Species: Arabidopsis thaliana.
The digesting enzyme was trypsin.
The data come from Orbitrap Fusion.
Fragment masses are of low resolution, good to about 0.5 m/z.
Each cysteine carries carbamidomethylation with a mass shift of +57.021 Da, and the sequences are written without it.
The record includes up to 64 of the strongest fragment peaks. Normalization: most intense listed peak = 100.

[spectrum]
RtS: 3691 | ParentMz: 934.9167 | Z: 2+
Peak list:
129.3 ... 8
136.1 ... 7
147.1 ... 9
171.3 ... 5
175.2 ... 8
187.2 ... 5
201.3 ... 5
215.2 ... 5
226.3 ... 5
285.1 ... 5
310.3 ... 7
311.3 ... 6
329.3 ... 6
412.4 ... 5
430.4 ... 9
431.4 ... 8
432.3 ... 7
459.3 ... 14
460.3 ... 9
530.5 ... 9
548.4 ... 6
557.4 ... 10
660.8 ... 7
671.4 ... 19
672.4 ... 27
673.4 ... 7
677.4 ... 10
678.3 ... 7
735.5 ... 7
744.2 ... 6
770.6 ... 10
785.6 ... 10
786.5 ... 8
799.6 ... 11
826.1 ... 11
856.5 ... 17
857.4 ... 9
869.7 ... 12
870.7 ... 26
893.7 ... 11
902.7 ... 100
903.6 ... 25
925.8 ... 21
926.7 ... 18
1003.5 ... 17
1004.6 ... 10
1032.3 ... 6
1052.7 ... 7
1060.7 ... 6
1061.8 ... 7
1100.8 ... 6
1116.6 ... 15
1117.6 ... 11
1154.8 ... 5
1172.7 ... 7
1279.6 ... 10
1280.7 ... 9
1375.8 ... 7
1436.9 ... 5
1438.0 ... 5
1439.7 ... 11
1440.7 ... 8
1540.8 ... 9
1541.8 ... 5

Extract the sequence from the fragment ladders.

The neutral mass calculated from the precursor m/z 934.9167 and charge 2+ is 1867.819 Da.

y ladder, starting at 19.018 for water plus a proton, read from the C-terminus:
y1 147.1: +128.1 = K/Q
y2 310.3: +163.2 = Y
y4 557.4: +247.1 = maybe C(+57.02) + S; order not shown
y5 672.4: +115.0 = D
y6 785.6: +113.2 = L/I
y7 856.5: +70.9 = A
y8 1003.5: +147.0 = a mass that would fit F, or M(+15.99)
y9 1116.6: +113.1 = L/I
y10 1279.6: +163.0 = Y
y11 1439.7: +160.1 = C(+57.02)
y12 1540.8: +101.1 = T
Gap from the last y ion to MH+: 328.0 = an open gap

From the N-terminus, the b series, with one proton (1.007) as its origin:
b2 201.3: +200.3 = maybe A + E, or L/I + S, or T + V; order not shown
b3 329.3: +128.0 = K/Q
b4 430.4: +101.1 = T

The steps fix {200.3}(K/Q)TCYL{147.0}ALD{247.1}Y(K/Q), where a mass stands for residues that they leave open. I and L are not distinguished.

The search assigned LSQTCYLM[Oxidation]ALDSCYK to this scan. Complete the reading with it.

- LS: calculated 200.116, observed 200.3
- M[Oxidation]: calculated 147.035, observed 147.0
- SC[Carbamidomethyl]: calculated 247.063, observed 247.1
Calculated mass 1867.815 Da; observed 1867.819 Da.

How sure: 0.99
Annotation: y1-H2O (129.3); Y immonium (136.1); y1 (147.1); b2 (201.3); y2 (310.3); b3 (329.3); b4-H2O (412.4); b4 (430.4); y4 (557.4); y5 (672.4); y5 M+1 (673.4); b6-H2O (735.5); y6 (785.6); y13-H2O^2 (826.1); y7 (856.5); y7 M+1 (857.4); y14-H2O^2 (869.7); precursor-H2O^2 (925.8); y8 (1003.5); y8 M+1 (1004.6); y9 (1116.6); y9 M+1 (1117.6); y10 (1279.6); y10 M+1 (1280.7); y11 (1439.7); y11 M+1 (1440.7); y12 (1540.8)